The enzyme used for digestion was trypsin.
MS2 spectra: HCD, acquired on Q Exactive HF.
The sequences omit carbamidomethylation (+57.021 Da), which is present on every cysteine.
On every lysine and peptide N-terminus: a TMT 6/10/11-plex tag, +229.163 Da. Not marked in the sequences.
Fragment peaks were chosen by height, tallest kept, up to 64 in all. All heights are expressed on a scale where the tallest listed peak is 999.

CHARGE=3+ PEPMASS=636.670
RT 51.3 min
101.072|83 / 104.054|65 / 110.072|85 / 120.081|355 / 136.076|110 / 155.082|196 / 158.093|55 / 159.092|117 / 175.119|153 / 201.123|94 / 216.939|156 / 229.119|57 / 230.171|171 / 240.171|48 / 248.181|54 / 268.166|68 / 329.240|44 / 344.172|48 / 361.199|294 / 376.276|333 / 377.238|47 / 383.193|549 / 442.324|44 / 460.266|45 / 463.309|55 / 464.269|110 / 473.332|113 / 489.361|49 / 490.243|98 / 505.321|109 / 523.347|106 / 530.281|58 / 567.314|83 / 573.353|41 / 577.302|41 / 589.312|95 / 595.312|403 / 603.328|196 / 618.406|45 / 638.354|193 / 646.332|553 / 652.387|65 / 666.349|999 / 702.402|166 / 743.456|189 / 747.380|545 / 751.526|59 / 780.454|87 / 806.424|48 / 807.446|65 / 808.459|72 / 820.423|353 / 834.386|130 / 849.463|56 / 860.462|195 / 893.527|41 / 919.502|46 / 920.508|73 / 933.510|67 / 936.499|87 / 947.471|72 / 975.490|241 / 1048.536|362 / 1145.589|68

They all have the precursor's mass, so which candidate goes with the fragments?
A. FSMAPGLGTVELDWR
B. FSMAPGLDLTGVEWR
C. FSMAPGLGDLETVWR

FSMAPGLDLTGVEWR, choice B.

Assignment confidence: 99%
Annotated peaks: 104.054 is M immonium | 120.081 is F immonium | 155.082 is internal-PG | 158.093 is y1-NH3 | 159.092 is W immonium | 175.119 is y1 | 201.123 is internal-LD-CO | 229.119 is internal-LD | 230.171 is tag ion | 268.166 is internal-PGL | 344.172 is y2-NH3 | 361.199 is y2 | 377.238 is b1 | 383.193 is internal-PGLD | 464.269 is b2 | 490.243 is y3 | 567.314 is a3 | 577.302 is b3-H2O | 589.312 is y4 | 595.312 is b3 | 638.354 is a4 | 646.332 is y5 | 666.349 is b4 | 747.380 is y6 | 820.423 is b6 | 860.462 is y7 | 933.510 is b7 | 975.490 is y8 | 1048.536 is b8 | 1145.589 is y10